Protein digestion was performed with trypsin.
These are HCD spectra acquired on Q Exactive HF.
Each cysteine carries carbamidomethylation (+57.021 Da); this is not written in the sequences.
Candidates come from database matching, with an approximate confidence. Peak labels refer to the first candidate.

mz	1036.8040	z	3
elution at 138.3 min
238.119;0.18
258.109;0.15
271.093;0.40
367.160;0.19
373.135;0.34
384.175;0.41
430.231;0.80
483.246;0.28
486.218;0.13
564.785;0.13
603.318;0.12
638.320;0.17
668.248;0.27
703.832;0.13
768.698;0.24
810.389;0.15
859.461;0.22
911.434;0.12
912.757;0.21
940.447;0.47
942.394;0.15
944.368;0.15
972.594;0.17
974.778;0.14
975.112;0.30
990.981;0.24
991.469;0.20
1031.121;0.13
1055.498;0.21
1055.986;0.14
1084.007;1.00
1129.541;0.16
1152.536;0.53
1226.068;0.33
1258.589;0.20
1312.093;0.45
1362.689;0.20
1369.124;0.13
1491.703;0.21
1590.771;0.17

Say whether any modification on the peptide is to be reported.
No, there is none to report.

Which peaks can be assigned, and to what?
859.461 [y7+] | 430.231 [y7++] | 564.785 [y10++ +GPD] | 638.320 [y11++ +F] | 703.832 [y12++ +M] | 810.389 [y14++ +NV] | 940.447 [y16++ +PY] | 990.981 [y17++ +T] | 1055.498 [y18++ +E] | 1084.007 [y19++ +G] | 1152.536 [y20++ +H] | 1226.068 [y21++ +F] | 1312.093 [y23++ +GD] | 974.778 [y26+++ +ADL] | 258.109 [b3+ +ADA] | 373.135 [b4+ +D] | 486.218 [b5+ +L] | 942.394 [b9+] | 1258.589 [y11-NH3+] | 1031.121 [precursor-NH3+++] | 975.112 [y26+++ M+1]

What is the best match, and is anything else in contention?
ADADLGDFHGETPYNVMFGPDICGPTRR
Confidence: 0.99